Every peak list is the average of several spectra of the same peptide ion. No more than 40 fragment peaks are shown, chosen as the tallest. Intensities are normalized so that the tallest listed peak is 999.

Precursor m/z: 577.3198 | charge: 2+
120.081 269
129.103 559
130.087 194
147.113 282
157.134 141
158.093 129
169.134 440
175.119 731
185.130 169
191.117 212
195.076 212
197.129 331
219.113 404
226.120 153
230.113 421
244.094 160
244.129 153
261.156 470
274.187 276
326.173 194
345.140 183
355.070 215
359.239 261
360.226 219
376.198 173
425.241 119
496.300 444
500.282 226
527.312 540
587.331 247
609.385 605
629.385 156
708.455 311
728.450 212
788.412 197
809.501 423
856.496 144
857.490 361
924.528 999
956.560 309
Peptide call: TQDTVIHALR, 0.99
Modified residues: none | Theoretical neutral mass: 1152.6251 Da | Share of listed intensity explained: 37% | Cleavages seen: 7 of 9 | Species: Escherichia coli | Residues whose order the peaks leave open: T1-Q2, A8-L9
Identified fragments:
120.081 269 n/a
129.103 559 n/a
130.087 194 n/a
147.113 282 n/a
157.134 141 n/a
158.093 129 y1-NH3
169.134 440 n/a
175.119 731 y1
185.130 169 n/a
191.117 212 n/a
195.076 212 n/a
197.129 331 n/a
219.113 404 n/a
226.120 153 n/a
230.113 421 b2
244.094 160 n/a
244.129 153 n/a
261.156 470 n/a
274.187 276 n/a
326.173 194 n/a
345.140 183 b3
355.070 215 n/a
359.239 261 y3
360.226 219 n/a
376.198 173 n/a
425.241 119 n/a
496.300 444 y4
500.282 226 n/a
527.312 540 n/a
587.331 247 n/a
609.385 605 y5
629.385 156 n/a
708.455 311 y6
728.450 212 n/a
788.412 197 n/a
809.501 423 y7
856.496 144 n/a
857.490 361 n/a
924.528 999 y8
956.560 309 n/a

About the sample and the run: In terms of species, the sample is from Escherichia coli. Precursor fragmentation: HCD.